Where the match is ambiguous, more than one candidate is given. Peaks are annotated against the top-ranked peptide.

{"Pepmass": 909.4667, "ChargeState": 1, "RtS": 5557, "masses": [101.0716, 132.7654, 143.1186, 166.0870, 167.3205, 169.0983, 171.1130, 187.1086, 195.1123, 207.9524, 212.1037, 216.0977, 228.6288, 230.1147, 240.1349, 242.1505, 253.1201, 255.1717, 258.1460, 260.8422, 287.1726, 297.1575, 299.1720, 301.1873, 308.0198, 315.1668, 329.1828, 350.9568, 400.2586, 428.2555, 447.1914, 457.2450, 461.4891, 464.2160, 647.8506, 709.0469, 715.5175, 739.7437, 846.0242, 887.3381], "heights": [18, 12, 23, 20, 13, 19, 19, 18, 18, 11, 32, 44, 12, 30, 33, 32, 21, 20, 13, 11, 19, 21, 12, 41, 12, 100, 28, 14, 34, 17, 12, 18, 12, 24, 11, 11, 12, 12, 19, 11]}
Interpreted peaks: y1 (166.0870), y2 (253.1201), b2 (187.1086), b3 (258.1460), b4 (315.1668), b5 (428.2555), y4-H2O (464.2160), b4-H2O (297.1575), a4 (287.1726), a5 (400.2586), internal-SAG (216.0977), internal-AGI (242.1505), internal-GIQ (299.1720), internal-SAGI (329.1828), imm Q (101.0716)
Peptide matches:
1. VSAGIQTSF, very strong
Mods: none
Chemical formula: C40H64N10O14
Calculated mass: 908.4603 Da
Explained intensity: 49%
Backbone bonds with an ion: 6 of 8
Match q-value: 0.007
Protein match: Probable ATP-dependent RNA helicase DDX5 (DDX5, P17844)
Taxon: Homo sapiens
Observed mass: 908.459 Da

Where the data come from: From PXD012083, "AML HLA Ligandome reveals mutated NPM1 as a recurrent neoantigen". Organism(s): Homo sapiens. The sample: material: peripheral blood mononuclear cells; clinical group: acute myeloid leukemia; extract: HLA-bound peptides (immunoprecipitation). The experiment did not involve protease digestion of the sample. Fragmentation | HCD.